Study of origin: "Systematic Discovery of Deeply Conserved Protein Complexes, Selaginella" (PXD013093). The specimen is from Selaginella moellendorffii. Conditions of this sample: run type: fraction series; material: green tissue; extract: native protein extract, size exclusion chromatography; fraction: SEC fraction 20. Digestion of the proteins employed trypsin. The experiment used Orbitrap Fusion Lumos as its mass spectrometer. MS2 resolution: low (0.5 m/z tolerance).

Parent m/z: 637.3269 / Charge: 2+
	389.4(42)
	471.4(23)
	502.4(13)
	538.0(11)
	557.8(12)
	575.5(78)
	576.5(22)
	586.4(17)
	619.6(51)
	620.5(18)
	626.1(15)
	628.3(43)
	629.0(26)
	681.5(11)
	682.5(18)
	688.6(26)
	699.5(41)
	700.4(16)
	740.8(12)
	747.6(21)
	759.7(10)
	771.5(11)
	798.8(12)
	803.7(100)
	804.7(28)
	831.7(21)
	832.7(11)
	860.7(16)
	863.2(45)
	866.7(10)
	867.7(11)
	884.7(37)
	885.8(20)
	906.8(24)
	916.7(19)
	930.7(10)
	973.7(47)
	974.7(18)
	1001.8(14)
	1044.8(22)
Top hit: NDAGLDIPALM(ox)K (prob. 99%)
Modifications: oxidation on M11
Theoretical neutral mass: 1272.6384 Da
Intensity explained: 58%
Cleavages seen: 7 of 11
Observed mass: 1272.639 Da
Residues the ladder does not order: N1-D2, P8-A9, L10-K12
Marked peaks:
	389.4(42) <y3-H2O>
	471.4(23) <b5>
	502.4(13) <?>
	538.0(11) <?>
	557.8(12) <?>
	575.5(78) <y5>
	576.5(22) <y5 isotope>
	586.4(17) <b6>
	619.6(51) <?>
	620.5(18) <?>
	626.1(15) <?>
	628.3(43) <precursor-H2O++>
	629.0(26) <?>
	681.5(11) <b7-H2O>
	682.5(18) <b7-NH3>
	688.6(26) <y6>
	699.5(41) <b7>
	700.4(16) <b7 isotope>
	740.8(12) <?>
	747.6(21) <?>
	759.7(10) <?>
	771.5(11) <?>
	798.8(12) <?>
	803.7(100) <y7>
	804.7(28) <y7 isotope>
	831.7(21) <?>
	832.7(11) <?>
	860.7(16) <?>
	863.2(45) <?>
	866.7(10) <?>
	867.7(11) <b9>
	884.7(37) <?>
	885.8(20) <?>
	906.8(24) <?>
	916.7(19) <y8>
	930.7(10) <?>
	973.7(47) <y9>
	974.7(18) <y9 isotope>
	1001.8(14) <?>
	1044.8(22) <y10>